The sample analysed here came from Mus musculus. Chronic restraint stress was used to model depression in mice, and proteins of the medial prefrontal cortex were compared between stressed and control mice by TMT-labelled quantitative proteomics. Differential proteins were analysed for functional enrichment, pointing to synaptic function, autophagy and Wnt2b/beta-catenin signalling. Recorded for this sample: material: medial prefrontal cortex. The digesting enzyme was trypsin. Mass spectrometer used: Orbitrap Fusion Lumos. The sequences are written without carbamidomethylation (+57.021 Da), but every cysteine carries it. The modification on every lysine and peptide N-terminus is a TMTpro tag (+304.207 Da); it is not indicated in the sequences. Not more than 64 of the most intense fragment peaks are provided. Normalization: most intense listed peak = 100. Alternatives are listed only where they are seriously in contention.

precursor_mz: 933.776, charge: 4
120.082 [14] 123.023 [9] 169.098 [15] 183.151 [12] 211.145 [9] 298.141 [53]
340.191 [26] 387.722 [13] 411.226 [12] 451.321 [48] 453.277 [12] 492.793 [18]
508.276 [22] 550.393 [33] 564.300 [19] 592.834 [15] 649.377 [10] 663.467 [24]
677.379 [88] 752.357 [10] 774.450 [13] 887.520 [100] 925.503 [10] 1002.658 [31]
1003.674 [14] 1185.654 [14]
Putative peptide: DGSIPLPAEILAGGCAGGSQVIFTNPLEIVK
Confidence in the match: tentative
Neutral mass: 3731.075 Da
Annotated peaks:
120.082 [14](imm(F)) 123.023 [9](?) 169.098 [15](int(PA)) 183.151 [12](int(IP-CO)) 211.145 [9](int(IP)) 298.141 [53](int(PAE))
340.191 [26](int(PLE)) 387.722 [13](?) 411.226 [12](int(LPAE)) 451.321 [48](y1) 453.277 [12](?) 492.793 [18](?)
508.276 [22](int(PLPAE)) 550.393 [33](y2) 564.300 [19](b3) 592.834 [15](?) 649.377 [10](?) 663.467 [24](y3)
677.379 [88](b4) 752.357 [10](?) 774.450 [13](?) 887.520 [100](b6) 925.503 [10](?) 1002.658 [31](y6)
1003.674 [14](?) 1185.654 [14](?)